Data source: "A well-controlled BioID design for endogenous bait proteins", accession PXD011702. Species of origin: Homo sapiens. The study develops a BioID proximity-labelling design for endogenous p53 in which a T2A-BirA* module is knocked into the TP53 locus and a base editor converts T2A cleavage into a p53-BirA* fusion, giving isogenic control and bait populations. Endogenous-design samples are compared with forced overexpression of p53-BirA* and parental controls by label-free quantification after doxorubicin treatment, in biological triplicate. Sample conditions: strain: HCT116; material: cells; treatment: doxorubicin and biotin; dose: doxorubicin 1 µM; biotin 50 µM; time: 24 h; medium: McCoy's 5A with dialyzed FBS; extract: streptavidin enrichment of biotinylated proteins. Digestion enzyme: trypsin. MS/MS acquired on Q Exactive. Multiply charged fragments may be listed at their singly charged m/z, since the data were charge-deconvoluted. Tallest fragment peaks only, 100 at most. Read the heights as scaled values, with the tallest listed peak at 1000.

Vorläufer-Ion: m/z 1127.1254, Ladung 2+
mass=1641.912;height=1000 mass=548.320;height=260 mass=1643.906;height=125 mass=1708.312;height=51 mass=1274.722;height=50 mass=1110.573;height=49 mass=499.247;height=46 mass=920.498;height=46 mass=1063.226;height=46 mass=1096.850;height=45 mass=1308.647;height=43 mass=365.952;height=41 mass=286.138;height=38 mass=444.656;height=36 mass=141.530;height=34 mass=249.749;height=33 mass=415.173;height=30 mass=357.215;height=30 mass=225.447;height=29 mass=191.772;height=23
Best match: VADVNLPAAQLQIAMGIPLYR
Reliability: 90%
Calculated mass: 2252.2351 Da
Error: +0.5 ppm
Share of listed intensity explained: 70%
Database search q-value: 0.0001
Protein match: Acetyl-CoA carboxylase 1 (ACACA, Q13085)
Taxon: Homo sapiens
Neutral mass: 2252.236 Da
Order taken from the database: V1-D3, V4-N5, P7-Q10, L11-I13, A14-I17, P18-R21
Labelled peaks:
b3	286.138
b5	499.247
y4	548.320
y8	920.498
y11	1274.722
y15	1641.912